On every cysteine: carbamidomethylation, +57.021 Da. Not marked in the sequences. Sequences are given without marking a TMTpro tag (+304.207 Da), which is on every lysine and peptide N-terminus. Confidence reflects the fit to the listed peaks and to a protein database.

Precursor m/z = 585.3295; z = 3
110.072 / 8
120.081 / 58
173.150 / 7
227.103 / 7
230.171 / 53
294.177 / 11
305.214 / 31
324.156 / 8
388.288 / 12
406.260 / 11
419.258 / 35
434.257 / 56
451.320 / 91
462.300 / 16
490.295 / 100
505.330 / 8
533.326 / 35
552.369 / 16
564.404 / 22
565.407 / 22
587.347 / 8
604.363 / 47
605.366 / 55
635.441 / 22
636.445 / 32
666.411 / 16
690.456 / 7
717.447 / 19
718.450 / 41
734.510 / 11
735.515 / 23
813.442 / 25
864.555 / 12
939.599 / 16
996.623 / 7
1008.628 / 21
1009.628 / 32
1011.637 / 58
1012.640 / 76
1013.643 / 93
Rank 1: NAPPEFQNTK
Certainty: 0.99
Not ruled out: nothing close
Chemical formula: C66[13C]14H126N16[15N]4O23
Calculated monoisotopic mass: 1752.9656 Da
Bonds covered: 7 of 9
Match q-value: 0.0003
Organism: Arabidopsis thaliana
Annotation:
ion	m/z
y1+	451.320
y2+	552.369
y3+	666.411
b1+	419.258
b2+	490.295
b3+	587.347
b5+	813.442
a2+	462.300
int. PPE	324.156
immonium F	120.081
whole tag	305.214

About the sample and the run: Sample organism: Arabidopsis thaliana. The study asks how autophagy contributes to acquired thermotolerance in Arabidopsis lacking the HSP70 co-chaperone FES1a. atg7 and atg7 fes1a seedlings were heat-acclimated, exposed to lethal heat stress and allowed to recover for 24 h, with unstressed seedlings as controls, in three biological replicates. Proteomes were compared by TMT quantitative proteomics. Conditions of this sample: material: seedlings; medium: MS solid medium. Proteolytic enzyme: trypsin. Instrument used: Q Exactive HF. Fragmentation used: HCD.